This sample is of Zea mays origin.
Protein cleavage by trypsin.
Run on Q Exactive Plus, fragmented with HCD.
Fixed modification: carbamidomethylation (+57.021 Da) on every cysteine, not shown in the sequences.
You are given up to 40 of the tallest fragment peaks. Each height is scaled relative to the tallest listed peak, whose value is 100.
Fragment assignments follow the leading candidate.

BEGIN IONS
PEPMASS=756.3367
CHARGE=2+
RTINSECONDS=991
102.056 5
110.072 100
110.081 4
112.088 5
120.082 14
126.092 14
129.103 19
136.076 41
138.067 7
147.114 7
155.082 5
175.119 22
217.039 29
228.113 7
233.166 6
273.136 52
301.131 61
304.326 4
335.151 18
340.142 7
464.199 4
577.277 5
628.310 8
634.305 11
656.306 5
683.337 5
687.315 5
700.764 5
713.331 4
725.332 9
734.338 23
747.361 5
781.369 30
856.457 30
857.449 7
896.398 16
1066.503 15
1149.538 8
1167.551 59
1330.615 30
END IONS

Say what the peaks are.
ion	m/z
y1 +R	175.119
y2 +C	335.151
y3 +E	464.199
y4 +I	577.277
y5 +G	634.305
y6 +F	781.369
y7 +D	896.398
b2 +HY	301.131
a2	273.136
imm(E)	102.056
imm(H)	110.072
imm(R-17)	112.088
imm(F)	120.082
imm(Y)	136.076

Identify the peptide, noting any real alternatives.
HYTK[+86.0004]DFGIECR
Certainty: 99%

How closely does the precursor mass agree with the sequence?
That is an error of +5.1 ppm, since the calculated m/z is 756.3328.

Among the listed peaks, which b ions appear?
b2.

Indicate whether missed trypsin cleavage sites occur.
No site was missed.